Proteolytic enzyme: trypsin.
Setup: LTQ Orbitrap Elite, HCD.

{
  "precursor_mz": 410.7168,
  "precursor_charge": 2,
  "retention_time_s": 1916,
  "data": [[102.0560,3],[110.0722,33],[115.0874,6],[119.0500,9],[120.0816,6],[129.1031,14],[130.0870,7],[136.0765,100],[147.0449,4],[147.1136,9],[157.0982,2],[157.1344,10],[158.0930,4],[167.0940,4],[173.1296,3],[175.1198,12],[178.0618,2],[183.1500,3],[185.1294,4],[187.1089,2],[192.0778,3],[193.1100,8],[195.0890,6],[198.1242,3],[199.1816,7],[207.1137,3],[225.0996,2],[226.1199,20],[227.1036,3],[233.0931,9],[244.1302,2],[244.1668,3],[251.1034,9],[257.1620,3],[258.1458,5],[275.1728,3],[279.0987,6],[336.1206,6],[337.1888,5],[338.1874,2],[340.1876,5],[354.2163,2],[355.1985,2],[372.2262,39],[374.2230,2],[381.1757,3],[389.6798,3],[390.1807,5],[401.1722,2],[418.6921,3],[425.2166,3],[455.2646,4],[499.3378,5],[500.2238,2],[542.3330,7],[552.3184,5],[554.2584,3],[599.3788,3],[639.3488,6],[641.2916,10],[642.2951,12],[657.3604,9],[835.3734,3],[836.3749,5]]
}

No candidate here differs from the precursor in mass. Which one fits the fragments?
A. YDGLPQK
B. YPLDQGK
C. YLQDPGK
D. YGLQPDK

A; YDGLPQK. The counts of b and y ions that match are 7 for A, 2 for B, 2 for C and 3 for D.

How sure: 0.99
Peak annotations:
129.1031  y1-H2O+
130.0870  y1-NH3+
136.0765  imm. Y
147.1136  y1+
198.1242  internal-PQ-CO
226.1199  internal-PQ
251.1034  a2+
257.1620  y2-H2O+
258.1458  y2-NH3+
275.1728  y2+
279.0987  b2+
336.1206  b3+
354.2163  y3-H2O+
355.1985  y3-NH3+
372.2262  y3+
542.3330  y5+
639.3488  y6-H2O+
657.3604  y6+